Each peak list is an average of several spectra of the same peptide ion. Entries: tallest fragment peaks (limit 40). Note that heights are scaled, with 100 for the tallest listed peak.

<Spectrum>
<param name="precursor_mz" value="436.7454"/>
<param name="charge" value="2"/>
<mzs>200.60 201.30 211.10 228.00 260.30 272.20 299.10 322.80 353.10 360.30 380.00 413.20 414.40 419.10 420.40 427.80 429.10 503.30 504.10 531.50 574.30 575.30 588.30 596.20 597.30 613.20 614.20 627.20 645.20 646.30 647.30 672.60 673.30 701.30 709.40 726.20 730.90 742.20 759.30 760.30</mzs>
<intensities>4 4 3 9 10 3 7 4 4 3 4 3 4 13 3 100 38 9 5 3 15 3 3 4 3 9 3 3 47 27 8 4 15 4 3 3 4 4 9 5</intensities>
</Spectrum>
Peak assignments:
| m/z | ion |
|---|---|
| 260.30 | y2 +LK |
| 503.30 | y4 +QD |
| 574.30 | y5 +A |
| 645.20 | y6 +A |
| 759.30 | y7 +N |
| 228.00 | b2 +IN |
| 299.10 | b3 +A |
| 613.20 | b6 +AQD |
| 726.20 | b7 +L |
| 627.20 | y6-H2O |
| 742.20 | y7-NH3 |
| 211.10 | b2-NH3 |
| 353.10 | b4-NH3 |
| 596.20 | b6-NH3 |
| 709.40 | b7-NH3 |
| 427.80 | precursor-H2O 2+ |
| 575.30 | y5 13C |
| 614.20 | b6 13C |
| 760.30 | y7 13C |
Ranked matches:
- INAAQDLK	0.99
Calculated monoisotopic mass: 871.4763 Da; Share of listed intensity explained: 61%; Cleavages seen: 6 of 7; Source protein: Uncharacterized protein YdfC (ydfC, P21418); Protein positions: 26-33; Organism: Escherichia coli; Order taken from the database: Q5-D6

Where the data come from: The sample is from Escherichia coli. The peptide ions were fragmented by CID. Fragment masses are of low resolution, good to about 0.5 m/z.